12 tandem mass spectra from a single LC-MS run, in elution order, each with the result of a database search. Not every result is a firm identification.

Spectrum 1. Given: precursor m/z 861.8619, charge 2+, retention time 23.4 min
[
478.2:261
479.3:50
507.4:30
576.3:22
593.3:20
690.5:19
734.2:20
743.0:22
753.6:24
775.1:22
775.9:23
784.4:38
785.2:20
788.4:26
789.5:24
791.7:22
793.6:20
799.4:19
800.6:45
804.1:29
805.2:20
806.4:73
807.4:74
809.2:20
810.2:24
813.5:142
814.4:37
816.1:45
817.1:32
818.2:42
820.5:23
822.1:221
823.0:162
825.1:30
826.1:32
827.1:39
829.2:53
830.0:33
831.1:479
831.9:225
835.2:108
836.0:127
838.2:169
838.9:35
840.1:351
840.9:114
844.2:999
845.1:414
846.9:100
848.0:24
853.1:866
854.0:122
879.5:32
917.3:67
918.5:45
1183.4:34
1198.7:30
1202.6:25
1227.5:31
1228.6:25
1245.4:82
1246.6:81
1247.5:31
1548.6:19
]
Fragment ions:
ion	m/z
y4	478.2
y5 +D	593.3
y8 +TAN	879.5
y14(2+)	743.0
b5	507.4
b8 +SPD(ca)	844.2
b12	1245.4
b15 +GFV	1548.6
b12-H2O	1227.5
a9	917.3
p-H2O(2+)	853.1
b8 M+1	845.1
b12-H2O M+1	1228.6
b12 M+1	1246.6
Suggested sequence: HTGPNSPDTANDGFVR plus a calcium ion in place of two protons (+37.947 Da), site not determined
Reliability: 40%
Lower-ranked matches: other, probability 60%

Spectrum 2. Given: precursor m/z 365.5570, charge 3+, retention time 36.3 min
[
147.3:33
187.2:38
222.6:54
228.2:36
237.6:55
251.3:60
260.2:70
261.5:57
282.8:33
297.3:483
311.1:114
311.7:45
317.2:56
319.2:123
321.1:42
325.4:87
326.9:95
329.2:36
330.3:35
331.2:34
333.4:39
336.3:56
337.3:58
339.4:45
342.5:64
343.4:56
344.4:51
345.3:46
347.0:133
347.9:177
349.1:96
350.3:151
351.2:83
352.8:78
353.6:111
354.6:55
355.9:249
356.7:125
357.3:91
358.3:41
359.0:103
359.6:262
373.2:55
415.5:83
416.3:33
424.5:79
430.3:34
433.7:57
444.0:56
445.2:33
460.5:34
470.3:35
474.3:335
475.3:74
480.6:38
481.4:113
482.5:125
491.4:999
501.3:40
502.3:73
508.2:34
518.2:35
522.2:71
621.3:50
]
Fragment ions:
ion	m/z
y2 +IK	260.2
y3 +I	373.2
y4 +T	474.3
y8(2+)	491.4
b4	522.2
b5 +V	621.3
b5(2+)	311.1
y8-H2O(2+)	482.5
p-H2O(3+)	359.6
y4 M+1	475.3
Suggested sequence: LDH(cam)VVTIIK
Reliability: 60%
Lower-ranked matches: other, probability 40%

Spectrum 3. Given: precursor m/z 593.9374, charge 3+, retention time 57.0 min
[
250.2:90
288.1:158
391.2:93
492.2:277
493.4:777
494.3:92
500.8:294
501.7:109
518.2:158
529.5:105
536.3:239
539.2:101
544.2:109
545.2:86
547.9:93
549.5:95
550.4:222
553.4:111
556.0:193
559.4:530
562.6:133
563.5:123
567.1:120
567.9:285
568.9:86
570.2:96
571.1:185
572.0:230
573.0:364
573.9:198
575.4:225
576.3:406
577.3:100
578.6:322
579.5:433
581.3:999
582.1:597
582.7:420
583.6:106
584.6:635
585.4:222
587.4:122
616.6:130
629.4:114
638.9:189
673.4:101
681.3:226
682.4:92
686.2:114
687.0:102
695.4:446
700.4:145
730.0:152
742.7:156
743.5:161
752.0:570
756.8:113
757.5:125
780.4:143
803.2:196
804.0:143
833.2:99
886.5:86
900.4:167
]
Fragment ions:
ion	m/z
y5	518.2
y6 +Y	681.3
y7 +V	780.4
y10(2+) +QTN	562.6
y11(2+) +D(ca)	638.9
y12(2+) +L	695.4
y13(2+) +I	752.0
b3 +NYI	391.2
b7	886.5
b8(2+) +N	500.8
b9(2+) +V	550.4
a2	250.2
y6 M+1	682.4
Suggested sequence: NYILDQTNVYGSAQR and a calcium ion in place of two protons (+37.947 Da), position not fixed by the fragments
Reliability: 90%

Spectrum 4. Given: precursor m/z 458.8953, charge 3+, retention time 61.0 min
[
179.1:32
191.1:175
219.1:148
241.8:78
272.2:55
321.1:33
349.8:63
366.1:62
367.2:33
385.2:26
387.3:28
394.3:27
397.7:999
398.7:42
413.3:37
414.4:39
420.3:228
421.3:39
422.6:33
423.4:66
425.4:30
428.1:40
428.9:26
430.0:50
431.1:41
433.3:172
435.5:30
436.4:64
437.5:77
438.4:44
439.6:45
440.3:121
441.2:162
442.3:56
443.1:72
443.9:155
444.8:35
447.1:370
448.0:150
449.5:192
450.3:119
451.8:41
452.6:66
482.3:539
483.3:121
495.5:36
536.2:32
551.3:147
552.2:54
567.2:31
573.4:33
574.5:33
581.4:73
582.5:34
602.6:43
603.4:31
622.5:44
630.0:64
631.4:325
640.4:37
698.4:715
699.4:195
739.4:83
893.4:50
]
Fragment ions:
ion	m/z
y2 +PR	272.2
y3 +I	385.2
y4 +P	482.3
y5 +V	581.4
y12(2+)	631.4
b8(2+)	397.7
b9 +V	893.4
b9(2+)	447.1
y8-H2O(2+)	443.9
y4 M+1	483.3
y5 M+1	582.5
Suggested sequence: IGGNEGIDVPIPR with a calcium ion in place of two protons (+37.947 Da); the site is not settled
Reliability: 90%

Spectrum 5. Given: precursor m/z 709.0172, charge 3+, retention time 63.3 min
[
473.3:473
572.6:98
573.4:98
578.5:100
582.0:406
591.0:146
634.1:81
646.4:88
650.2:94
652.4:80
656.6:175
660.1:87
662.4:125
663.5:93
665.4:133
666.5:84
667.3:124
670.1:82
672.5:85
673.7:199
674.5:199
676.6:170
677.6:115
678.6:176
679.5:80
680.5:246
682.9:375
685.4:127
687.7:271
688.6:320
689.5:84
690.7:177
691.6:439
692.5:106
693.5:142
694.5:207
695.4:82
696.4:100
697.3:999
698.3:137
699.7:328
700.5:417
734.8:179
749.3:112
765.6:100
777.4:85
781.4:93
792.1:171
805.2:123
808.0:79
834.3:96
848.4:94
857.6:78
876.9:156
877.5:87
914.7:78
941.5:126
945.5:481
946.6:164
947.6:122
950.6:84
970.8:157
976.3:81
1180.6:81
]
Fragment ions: no assignments
Suggested sequence: no confident match

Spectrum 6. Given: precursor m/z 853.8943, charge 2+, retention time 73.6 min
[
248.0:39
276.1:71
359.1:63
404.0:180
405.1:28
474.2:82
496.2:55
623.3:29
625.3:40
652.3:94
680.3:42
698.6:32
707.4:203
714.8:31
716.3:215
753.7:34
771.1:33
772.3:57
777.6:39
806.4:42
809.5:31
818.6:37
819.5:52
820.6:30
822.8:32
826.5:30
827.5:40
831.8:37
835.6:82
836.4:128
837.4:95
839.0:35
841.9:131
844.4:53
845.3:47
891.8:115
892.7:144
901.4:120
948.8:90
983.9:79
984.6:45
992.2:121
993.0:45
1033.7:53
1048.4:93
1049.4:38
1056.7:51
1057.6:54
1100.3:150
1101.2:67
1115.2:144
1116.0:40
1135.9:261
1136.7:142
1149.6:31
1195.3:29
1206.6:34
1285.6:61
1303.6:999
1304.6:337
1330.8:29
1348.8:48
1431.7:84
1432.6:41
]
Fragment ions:
ion	m/z
y4	496.2
y5 +E	625.3
y6 +F	772.3
y7 +E	901.4
y8 +F	1048.4
y9 +T	1149.6
y10 +G	1206.6
y11 +P	1303.6
y11(2+)	652.3
y12 +Q	1431.7
y12(2+)	716.3
b2 +(cam)-FA	276.1
b3 +Q	404.0
b7	806.4
y11-H2O	1285.6
y12-H2O(2+)	707.4
a2	248.0
b3 M+1	405.1
y8 M+1	1049.4
y11 M+1	1304.6
y12 M+1	1432.6
Suggested sequence: (cam)-FAQPGTFEFEYASR
Reliability: 75%
Lower-ranked matches: other, probability 25%

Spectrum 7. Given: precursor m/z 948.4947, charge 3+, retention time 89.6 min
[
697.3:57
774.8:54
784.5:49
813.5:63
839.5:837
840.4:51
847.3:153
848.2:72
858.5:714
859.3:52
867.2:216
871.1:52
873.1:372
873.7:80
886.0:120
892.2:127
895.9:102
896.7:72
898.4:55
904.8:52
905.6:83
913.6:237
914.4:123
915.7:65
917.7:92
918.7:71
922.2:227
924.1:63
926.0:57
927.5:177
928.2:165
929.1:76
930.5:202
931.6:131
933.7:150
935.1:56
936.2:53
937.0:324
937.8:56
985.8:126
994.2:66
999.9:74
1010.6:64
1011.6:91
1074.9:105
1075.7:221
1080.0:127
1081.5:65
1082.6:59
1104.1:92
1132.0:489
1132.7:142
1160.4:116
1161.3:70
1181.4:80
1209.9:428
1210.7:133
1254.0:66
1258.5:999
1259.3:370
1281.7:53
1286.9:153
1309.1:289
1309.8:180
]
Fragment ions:
ion	m/z
y18(2+)	1074.9
y19(2+) +I	1132.0
y21(2+) +GV	1209.9
y22(2+) +P	1258.5
y22(3+)	839.5
y23(2+) +T	1309.1
y23(3+)	873.1
b8	858.5
b17(2+)	928.2
b8 M+1	859.3
Suggested sequence: (cam)-GLTPGVIYEGQLISIQQYGHQEVTR
Reliability: 30%
Lower-ranked matches: other, probability 70%

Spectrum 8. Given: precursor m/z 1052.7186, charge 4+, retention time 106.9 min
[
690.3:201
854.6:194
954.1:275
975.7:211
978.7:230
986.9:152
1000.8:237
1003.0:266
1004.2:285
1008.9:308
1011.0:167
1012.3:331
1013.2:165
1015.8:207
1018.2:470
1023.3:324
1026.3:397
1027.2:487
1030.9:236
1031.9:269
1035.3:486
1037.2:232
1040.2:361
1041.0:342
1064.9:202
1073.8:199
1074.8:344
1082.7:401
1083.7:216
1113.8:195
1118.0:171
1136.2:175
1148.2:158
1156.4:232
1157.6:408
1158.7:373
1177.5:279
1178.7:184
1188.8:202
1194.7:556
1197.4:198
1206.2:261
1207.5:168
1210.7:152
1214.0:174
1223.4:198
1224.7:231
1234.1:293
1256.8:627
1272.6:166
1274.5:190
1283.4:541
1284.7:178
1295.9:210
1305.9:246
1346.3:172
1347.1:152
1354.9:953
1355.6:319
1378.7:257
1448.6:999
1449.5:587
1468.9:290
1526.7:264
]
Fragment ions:
ion	m/z
y7	854.6
y10 +STD	1157.6
y11 +V	1256.8
b22(2+)	1206.2
b27(2+)	1448.6
b22-H2O(2+)	1197.4
b25-H2O(2+)	1346.3
y10 M+1	1158.7
Suggested sequence: DYGPRPDADSESDN(deam)SDNNTIFVQGLGEGVSTDQVGEFFK
Reliability: 30%
Lower-ranked matches: DYGPRPDADSESDNSDN(deam)NTIFVQGLGEGVSTDQVGEFFK, probability 25%; DYGPRPDADSESDNSDNN(deam)TIFVQGLGEGVSTDQVGEFFK, probability 20%; other, probability 25%

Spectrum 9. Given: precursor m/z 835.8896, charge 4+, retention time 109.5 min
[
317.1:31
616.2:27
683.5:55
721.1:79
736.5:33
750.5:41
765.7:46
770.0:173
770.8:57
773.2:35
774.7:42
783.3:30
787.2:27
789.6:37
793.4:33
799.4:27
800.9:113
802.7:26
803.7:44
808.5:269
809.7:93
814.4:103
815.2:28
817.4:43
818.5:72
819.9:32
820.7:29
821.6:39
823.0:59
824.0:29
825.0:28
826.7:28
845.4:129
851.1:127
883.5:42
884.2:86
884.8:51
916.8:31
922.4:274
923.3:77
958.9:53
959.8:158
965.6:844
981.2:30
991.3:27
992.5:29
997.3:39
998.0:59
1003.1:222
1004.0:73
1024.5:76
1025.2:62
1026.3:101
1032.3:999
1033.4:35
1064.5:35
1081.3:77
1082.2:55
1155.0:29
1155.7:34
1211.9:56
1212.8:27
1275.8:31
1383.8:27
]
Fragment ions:
ion	m/z
y8	992.5
y17(2+)	981.2
y18(2+) +S	1024.5
y20(3+) +FL	770.0
y21(2+) +N	1211.9
y21(3+)	808.5
y22(2+) +Q	1275.8
y22(3+)	851.1
y23(3+) +V	884.2
y24(3+) +D	922.4
y25(3+) +E	965.6
y26(3+) +I	1003.1
y27(3+) +S	1032.3
b3-H2O	317.1
b7-H2O	773.2
Suggested sequence: SC(cam)SIEDVQNFLSDC(cam)TIHDGVAGVHFIYTR
Reliability: 99%
Chemical formula: C144H218N40O48S2
Calculated mass: 3339.5289 Da
Error: +0.1 ppm

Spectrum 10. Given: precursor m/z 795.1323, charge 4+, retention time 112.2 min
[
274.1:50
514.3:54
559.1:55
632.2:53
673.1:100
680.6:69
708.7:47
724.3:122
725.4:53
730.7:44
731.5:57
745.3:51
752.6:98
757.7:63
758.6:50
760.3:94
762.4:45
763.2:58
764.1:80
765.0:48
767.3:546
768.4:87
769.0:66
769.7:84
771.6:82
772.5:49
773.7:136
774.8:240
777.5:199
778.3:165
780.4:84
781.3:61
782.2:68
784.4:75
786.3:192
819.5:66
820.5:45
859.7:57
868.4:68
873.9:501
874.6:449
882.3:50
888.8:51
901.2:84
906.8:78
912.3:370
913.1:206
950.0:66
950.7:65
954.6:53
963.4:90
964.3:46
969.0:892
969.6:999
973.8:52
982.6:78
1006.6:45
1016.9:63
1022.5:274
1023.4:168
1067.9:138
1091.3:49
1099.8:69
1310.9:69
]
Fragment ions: no assignments
Suggested sequence: unknown

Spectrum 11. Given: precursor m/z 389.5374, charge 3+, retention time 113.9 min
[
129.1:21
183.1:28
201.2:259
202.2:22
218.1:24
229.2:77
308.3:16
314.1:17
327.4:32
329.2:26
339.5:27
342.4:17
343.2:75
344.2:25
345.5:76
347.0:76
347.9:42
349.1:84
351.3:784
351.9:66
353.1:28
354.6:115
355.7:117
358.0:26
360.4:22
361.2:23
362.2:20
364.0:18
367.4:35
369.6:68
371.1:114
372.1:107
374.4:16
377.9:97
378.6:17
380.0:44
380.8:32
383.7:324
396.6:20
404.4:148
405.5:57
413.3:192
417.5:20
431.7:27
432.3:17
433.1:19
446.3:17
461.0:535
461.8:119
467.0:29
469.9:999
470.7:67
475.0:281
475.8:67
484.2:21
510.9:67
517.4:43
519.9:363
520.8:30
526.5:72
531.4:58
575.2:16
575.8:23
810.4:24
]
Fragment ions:
ion	m/z
y2 +AK	218.1
y7(2+)	413.3
y8(2+) +L	469.9
y9(2+) +L	526.5
b2 +DL	229.2
b6(2+)	361.2
b8(2+) +VE	475.0
b9(2+) +A	510.9
y1-H2O	129.1
y3-H2O	329.2
y7-H2O(2+)	404.4
y8-H2O(2+)	461.0
a2 or y2-NH3	201.2
p-H2O(3+)	383.7
Suggested sequence: DLLDLLVEAK and a calcium ion in place of two protons (+37.947 Da), position not fixed by the fragments
Reliability: 90%

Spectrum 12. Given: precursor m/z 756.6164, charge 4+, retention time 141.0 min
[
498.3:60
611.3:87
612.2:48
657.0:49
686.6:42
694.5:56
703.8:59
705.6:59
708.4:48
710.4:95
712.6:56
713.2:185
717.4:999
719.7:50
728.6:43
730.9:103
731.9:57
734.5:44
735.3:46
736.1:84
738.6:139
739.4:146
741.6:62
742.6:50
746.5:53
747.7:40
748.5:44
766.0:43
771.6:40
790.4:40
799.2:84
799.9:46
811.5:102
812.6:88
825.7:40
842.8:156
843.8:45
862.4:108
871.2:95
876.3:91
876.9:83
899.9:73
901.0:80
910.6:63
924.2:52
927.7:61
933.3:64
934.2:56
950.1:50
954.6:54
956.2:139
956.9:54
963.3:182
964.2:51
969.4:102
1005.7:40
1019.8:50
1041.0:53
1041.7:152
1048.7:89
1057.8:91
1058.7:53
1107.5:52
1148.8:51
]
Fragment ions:
ion	m/z
y4	498.3
y5 +I	611.3
y6 +V	710.4
y7 +T	811.5
y8 +V	910.6
y18(2+)	969.4
b8	713.2
b17(2+)	799.2
b22(2+)	1057.8
b22-H2O(2+)	1048.7
Suggested sequence: TGPAATTLSDTAAAESLVDSSEVTVIGFFK plus a calcium ion in place of two protons (+37.947 Da), site not determined
Reliability: 40%
Lower-ranked matches: other, probability 60%

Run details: Organism: Rattus norvegicus. NP-40 lysates immunoprecipitated with anti-beta-catenin or rabbit serum on agarose beads, ammonium hydroxide elution, DTT/iodoacetamide, trypsin digestion; nanoLC C18 60 min gradient, Orbitrap Elite, CID MS/MS in ion trap. Sample conditions: strain: A10 (ATCC CRL-1476); material: aortic vascular smooth muscle cells; medium: high glucose DMEM with 10% fetal bovine serum; treatment: rabbit serum control pull-down; extract: immunoprecipitate eluate. The peptides result from digestion with trypsin. Note that the data were acquired on LTQ Orbitrap Elite with CID fragmentation. The fragment scans are low resolution (about ±0.5 m/z).